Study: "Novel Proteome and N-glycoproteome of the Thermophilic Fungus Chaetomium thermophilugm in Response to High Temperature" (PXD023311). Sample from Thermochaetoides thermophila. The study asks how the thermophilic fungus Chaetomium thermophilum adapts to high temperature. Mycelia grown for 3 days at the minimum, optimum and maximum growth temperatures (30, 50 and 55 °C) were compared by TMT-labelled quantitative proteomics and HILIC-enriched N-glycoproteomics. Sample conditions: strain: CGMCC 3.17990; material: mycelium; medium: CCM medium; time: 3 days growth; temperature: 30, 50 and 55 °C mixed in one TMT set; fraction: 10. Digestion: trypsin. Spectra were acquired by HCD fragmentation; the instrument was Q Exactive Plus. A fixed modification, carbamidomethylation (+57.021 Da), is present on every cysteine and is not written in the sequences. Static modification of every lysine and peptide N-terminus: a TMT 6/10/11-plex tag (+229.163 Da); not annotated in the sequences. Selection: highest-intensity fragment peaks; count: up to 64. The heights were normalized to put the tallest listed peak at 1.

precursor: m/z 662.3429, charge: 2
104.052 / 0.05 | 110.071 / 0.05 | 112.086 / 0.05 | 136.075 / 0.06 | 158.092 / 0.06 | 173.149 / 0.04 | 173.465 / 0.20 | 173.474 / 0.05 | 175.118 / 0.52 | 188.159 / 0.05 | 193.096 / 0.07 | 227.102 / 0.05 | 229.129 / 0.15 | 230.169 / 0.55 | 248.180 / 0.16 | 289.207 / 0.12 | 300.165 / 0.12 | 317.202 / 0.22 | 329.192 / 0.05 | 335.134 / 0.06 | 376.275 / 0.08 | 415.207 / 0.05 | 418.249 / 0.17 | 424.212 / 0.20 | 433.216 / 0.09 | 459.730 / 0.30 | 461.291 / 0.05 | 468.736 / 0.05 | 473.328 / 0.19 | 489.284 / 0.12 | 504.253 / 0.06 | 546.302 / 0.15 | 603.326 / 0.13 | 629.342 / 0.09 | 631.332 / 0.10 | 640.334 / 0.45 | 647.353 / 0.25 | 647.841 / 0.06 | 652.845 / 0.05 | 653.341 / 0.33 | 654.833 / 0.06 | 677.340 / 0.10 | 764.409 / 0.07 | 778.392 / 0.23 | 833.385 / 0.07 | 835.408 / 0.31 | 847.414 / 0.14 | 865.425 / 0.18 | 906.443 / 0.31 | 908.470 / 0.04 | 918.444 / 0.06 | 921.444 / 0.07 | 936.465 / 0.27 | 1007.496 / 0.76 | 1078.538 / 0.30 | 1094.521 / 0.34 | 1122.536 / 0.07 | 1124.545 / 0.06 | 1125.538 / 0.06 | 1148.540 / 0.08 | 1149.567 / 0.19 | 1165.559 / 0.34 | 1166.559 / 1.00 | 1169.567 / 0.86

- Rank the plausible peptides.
  STAGTMSAAAAR (0.90)

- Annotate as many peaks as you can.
  104.052 imm(M)
112.086 imm(R-NH3)
158.092 y1-NH3
175.118 y1
229.129 y2-NH3
230.169 tag ion
289.207 a1
300.165 y3-NH3
317.202 b1
418.249 b2
461.291 a3
489.284 b3
504.253 y11++
546.302 b4
629.342 b5-H2O
647.353 b5
653.341 precursor-H2O++
677.340 y7
778.392 b6
835.408 y9
847.414 b7-H2O
865.425 b7
906.443 y10
908.470 a8
918.444 b8-H2O
936.465 b8
1007.496 b9
1078.538 b10
1149.567 b11

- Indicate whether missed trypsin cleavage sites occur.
  Zero.